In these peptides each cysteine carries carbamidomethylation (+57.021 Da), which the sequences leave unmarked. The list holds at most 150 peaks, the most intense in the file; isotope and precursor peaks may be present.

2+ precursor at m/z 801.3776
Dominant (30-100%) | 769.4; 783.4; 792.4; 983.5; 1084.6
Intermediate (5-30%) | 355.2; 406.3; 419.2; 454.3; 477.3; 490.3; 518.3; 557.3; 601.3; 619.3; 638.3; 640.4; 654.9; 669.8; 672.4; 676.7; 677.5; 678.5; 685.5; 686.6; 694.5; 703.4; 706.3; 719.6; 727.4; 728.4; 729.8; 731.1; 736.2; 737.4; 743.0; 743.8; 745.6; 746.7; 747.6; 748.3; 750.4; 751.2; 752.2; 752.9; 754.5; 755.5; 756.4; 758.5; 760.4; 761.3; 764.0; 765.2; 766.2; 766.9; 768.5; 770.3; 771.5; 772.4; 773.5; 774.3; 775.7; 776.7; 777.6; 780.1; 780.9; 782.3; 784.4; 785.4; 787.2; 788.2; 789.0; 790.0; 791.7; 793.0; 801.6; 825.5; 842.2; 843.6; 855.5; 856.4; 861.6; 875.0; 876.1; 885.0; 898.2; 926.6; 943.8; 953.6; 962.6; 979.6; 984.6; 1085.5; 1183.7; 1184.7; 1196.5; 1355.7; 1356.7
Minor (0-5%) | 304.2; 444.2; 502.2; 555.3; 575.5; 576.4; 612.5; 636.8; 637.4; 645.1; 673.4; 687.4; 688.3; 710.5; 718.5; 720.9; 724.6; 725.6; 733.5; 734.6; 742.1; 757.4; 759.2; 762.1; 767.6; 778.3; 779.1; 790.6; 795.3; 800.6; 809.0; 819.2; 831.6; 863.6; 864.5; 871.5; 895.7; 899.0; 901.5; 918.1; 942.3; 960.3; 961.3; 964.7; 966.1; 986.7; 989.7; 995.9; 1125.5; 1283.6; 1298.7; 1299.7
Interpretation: M(+15.99)VGDVTGAQSYASTAK
ID confidence: 99%
Not ruled out: none
Elemental formula: C66H108N18O26S
Error: +0.2 ppm
Matched intensity: 29%
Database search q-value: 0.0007
What each peak is: 406.3 is y4, 477.3 is y5, 640.4 is y6, 727.4 is y7, 855.5 is y8, 926.6 is y9, 983.5 is y10, 1084.6 is y11, 1183.7 is y12, 1298.7 is y13, 1355.7 is y14, 304.2 is b3, 419.2 is b4, 518.3 is b5, 619.3 is b6, 1125.5 is b11, 1196.5 is b12, 1283.6 is b13, 601.3 is b6-18, 490.3 is a5, 792.4 is prec-18^2, 856.4 is y8 iso1, 984.6 is y10 iso1, 1085.5 is y11 iso1, 1184.7 is y12 iso1, 1299.7 is y13 iso1, 1356.7 is y14 iso1

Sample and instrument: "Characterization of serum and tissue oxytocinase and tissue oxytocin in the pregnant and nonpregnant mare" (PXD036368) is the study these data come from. The sample analysed here came from Equus caballus. The proteins had been digested by trypsin. The experiment used Orbitrap Fusion as its mass spectrometer. Low-resolution MS/MS; allow 0.5 m/z on fragment masses.